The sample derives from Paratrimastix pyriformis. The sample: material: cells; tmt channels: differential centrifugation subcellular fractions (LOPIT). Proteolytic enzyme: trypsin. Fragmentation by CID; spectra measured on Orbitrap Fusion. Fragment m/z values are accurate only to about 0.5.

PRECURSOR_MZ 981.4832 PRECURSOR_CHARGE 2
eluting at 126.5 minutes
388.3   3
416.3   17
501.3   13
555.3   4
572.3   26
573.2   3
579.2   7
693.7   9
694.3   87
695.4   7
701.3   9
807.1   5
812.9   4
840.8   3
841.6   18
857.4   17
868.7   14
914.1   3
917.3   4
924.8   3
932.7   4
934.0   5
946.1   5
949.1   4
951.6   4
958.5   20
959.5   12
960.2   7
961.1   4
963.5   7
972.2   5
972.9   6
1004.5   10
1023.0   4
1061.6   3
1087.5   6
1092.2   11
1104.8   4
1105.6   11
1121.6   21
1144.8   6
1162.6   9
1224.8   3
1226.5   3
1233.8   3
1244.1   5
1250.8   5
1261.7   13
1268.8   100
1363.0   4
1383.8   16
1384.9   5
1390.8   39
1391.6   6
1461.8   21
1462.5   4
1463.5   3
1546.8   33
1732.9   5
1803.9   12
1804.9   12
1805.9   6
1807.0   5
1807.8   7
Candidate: [+229.1629]-WYDFYTGVEAPATGR
Confidence in the match: very strong, 99%
Elemental formula: C89[13C]4H129N20[15N]O26 | Theoretical neutral mass: 1960.9522 Da | Error: -0.2 ppm | Share of listed intensity explained: 72% | Precursor neutral mass: 1960.952 Da | Order not shown by the fragments: P11-R15
Peak identities:
y5 501.3
y6 572.3
y7 701.3
y9 857.4
y10 958.5
y11 1121.6
y12 1268.8
y13 1383.8
y14 1546.8
b1 416.3
b3 694.3
b4 841.6
b5 1004.5
b6 1105.6
b7 1162.6
b8 1261.7
b9 1390.8
b10 1461.8
y6-NH3 555.3
y12-H2O 1250.8
b6-H2O 1087.5
a1 388.3
a8 1233.8
y6 isotope 573.2
b3 isotope 695.4
y10 isotope 959.5
y13 isotope 1384.9